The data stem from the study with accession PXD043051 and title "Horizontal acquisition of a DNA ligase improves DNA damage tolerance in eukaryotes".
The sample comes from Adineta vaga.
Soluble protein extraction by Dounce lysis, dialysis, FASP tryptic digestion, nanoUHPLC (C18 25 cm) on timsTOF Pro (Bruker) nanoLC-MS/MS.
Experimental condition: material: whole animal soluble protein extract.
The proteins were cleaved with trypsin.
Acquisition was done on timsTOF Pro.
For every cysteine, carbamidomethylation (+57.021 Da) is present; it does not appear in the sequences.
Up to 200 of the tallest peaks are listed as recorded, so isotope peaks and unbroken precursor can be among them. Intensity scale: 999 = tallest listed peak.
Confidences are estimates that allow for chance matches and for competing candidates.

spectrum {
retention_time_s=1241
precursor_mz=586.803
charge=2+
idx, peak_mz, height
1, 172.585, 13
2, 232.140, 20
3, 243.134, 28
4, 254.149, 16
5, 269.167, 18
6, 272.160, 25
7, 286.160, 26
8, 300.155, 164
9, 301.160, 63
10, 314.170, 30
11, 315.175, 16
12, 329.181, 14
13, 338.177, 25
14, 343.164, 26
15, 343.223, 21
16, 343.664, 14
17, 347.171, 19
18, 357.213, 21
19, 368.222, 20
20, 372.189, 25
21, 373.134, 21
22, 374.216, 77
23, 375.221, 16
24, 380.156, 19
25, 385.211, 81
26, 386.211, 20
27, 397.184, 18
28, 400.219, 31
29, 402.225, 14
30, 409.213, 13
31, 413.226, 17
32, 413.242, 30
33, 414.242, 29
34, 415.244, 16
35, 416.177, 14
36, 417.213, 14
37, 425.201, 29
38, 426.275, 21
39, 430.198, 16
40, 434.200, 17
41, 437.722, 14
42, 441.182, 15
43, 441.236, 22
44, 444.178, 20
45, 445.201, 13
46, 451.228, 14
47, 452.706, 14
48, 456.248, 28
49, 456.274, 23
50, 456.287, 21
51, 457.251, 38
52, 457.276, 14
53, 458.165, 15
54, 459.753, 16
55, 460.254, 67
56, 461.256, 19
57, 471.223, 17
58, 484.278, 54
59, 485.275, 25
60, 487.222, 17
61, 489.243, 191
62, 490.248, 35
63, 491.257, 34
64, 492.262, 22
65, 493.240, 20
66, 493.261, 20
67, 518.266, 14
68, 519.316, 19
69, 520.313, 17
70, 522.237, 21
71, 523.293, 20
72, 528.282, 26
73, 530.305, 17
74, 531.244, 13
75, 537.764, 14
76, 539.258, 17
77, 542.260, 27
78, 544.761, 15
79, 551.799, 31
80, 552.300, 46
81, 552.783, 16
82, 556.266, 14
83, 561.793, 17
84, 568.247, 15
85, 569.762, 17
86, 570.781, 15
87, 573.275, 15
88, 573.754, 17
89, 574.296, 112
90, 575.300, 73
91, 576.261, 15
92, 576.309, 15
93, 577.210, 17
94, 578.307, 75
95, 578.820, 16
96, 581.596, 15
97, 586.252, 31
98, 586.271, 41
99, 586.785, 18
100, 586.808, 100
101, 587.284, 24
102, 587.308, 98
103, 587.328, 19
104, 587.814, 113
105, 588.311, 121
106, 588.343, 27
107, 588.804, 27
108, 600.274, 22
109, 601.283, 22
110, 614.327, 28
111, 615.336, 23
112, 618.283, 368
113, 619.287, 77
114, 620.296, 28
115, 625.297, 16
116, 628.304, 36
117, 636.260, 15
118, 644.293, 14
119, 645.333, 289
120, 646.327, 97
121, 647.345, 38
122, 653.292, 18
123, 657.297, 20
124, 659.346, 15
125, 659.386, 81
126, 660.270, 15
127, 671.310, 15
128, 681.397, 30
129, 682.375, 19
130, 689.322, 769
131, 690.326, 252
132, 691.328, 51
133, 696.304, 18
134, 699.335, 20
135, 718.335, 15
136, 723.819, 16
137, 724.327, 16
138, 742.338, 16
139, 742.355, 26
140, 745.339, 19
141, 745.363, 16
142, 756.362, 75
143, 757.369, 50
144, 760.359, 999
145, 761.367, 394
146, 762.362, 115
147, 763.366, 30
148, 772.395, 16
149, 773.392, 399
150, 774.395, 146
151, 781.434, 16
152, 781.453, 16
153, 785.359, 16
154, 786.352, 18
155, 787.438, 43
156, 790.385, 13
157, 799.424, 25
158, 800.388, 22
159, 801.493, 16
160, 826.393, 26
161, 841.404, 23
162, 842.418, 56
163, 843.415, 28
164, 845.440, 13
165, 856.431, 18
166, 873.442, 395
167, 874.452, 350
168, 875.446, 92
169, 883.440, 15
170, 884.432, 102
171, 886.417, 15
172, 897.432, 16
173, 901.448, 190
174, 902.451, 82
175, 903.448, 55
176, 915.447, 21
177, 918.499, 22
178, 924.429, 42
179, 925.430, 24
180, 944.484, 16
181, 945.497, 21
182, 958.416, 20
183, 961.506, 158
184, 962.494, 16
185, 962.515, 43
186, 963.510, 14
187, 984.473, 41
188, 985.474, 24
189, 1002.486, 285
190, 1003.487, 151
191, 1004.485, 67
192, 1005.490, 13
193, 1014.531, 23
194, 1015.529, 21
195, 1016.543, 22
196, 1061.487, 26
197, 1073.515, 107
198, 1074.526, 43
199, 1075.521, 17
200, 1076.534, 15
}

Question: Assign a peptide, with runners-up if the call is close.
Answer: VAELAAEDAQR
P(correct): 99%

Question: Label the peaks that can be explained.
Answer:
| m/z | ion |
|---|---|
| 243.134 | int EL |
| 272.160 | a3 |
| 300.155 | b3 |
| 301.160 | b3 isotope |
| 314.170 | int AEL |
| 374.216 | y3 |
| 375.221 | y3 isotope |
| 385.211 | int AELA |
| 386.211 | int AELA isotope |
| 413.242 | b4 |
| 484.278 | b5 |
| 489.243 | y4 |
| 490.248 | y4 isotope |
| 493.240 | y9-NH3 2+ |
| 600.274 | y5-H2O |
| 618.283 | y5 |
| 619.287 | y5 isotope |
| 671.310 | y6-H2O |
| 689.322 | y6 |
| 690.326 | y6 isotope |
| 691.328 | y6 2nd isotope |
| 742.355 | y7-H2O |
| 760.359 | y7 |
| 761.367 | y7 isotope |
| 873.442 | y8 |
| 874.452 | y8 isotope |
| 984.473 | y9-H2O |
| 985.474 | y9-H2O isotope |
| 1002.486 | y9 |
| 1003.487 | y9 isotope |
| 1004.485 | y9 2nd isotope |
| 1005.490 | y9 3rd isotope |
| 1073.515 | y10 |
| 1074.526 | y10 isotope |
| 1075.521 | y10 2nd isotope |
| 1076.534 | y10 3rd isotope |

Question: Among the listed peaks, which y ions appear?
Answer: y3, y4, y5, y6, y7, y8, y9 and y10.